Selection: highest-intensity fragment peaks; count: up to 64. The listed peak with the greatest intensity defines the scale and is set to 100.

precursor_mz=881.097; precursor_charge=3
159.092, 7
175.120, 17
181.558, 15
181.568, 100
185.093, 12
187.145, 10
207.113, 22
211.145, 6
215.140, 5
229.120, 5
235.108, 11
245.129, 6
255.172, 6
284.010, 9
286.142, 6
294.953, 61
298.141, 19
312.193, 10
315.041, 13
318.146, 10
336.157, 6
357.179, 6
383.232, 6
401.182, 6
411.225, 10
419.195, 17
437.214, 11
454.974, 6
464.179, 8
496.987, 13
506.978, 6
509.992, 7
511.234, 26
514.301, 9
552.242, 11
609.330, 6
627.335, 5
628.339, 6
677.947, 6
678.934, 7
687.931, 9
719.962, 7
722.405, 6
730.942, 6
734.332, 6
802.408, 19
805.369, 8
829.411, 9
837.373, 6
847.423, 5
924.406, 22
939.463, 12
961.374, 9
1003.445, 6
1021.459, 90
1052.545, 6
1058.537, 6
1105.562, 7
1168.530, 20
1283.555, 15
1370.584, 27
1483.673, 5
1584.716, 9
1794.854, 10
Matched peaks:
175.120 y1 +R
437.214 y3 +FD
552.242 y4 +D
837.373 y6 +K(ac)D
419.195 y6^2
924.406 y7 +S
1021.459 y8 +P
511.234 y8^2
1168.530 y9 +F
1283.555 y10 +D
1370.584 y11 +S
1483.673 y12 +I
1584.716 y13 +T
1794.854 y15 +PI
235.108 b2 +SF
336.157 b3 +T
734.332 b7
847.423 b8 +L
1003.445 y8-18
318.146 b3-18
829.411 b8-18
207.113 a2
185.093 internal-PS
187.145 internal-IT-28
211.145 internal-LP
215.140 internal-IT
245.129 internal-FP
286.142 internal-K(ac)D
298.141 internal-PAE
312.193 internal-PIT
411.225 internal-PAEL
627.335 internal-PITISD
Top candidate: SFTTPAELPITISDFPSK(ac)DDFDR (prob. 99%)
Bond coverage: 15 of 22
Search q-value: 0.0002
Organism: Saccharomyces cerevisiae
Precursor neutral mass: 2640.269 Da

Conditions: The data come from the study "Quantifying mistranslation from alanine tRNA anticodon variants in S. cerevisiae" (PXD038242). organism=Saccharomyces cerevisiae. Experimental condition: material: cells; medium: medium lacking leucine and uracil. Cleavage enzyme: trypsin. The mass spectrometer used was Orbitrap Eclipse, with HCD as the fragmentation method.